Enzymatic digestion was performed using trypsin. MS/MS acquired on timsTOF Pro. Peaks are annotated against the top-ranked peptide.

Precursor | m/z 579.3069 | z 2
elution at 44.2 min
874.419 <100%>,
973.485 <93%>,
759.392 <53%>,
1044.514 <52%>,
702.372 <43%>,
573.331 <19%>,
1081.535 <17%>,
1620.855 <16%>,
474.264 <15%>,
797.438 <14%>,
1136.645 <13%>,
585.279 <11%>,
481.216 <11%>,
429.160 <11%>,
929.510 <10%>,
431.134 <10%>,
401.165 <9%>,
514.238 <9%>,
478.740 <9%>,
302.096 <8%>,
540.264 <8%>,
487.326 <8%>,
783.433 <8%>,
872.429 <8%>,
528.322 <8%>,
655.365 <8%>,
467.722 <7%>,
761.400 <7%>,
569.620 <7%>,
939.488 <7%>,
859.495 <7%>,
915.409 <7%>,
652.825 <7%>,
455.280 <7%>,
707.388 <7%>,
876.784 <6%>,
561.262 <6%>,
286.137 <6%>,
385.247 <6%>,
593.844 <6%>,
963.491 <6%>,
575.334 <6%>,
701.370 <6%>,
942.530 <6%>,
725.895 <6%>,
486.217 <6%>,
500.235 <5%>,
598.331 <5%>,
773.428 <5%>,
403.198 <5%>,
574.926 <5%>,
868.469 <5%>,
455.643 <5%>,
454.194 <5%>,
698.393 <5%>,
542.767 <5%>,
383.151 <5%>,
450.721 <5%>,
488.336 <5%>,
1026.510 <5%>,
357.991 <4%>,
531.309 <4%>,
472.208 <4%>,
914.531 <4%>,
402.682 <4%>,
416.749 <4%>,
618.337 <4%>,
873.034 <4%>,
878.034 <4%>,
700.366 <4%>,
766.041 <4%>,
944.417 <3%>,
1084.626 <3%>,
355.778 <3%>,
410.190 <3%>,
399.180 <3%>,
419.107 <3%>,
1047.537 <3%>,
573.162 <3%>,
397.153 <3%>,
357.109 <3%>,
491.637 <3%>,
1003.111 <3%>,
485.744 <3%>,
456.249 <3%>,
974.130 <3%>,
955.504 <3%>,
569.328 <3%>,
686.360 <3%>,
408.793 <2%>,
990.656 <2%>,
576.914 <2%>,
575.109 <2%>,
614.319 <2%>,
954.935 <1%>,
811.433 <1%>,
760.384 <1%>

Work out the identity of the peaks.
286.137 (int. AVD), 302.096 (int. DGE), 401.165 (int. VDGE), 456.249 (y4-H2O), 474.264 (y4), 478.740 (y9-NH3++), 573.331 (y5), 585.279 (b6), 702.372 (y6), 759.392 (y7), 797.438 (b8), 874.419 (y8), 973.485 (y9), 1026.510 (y10-H2O), 1044.514 (y10)

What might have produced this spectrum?
IAVDGEVLEGR
Match confidence: 99%
Runners-up: nothing close

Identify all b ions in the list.
b6 and b8.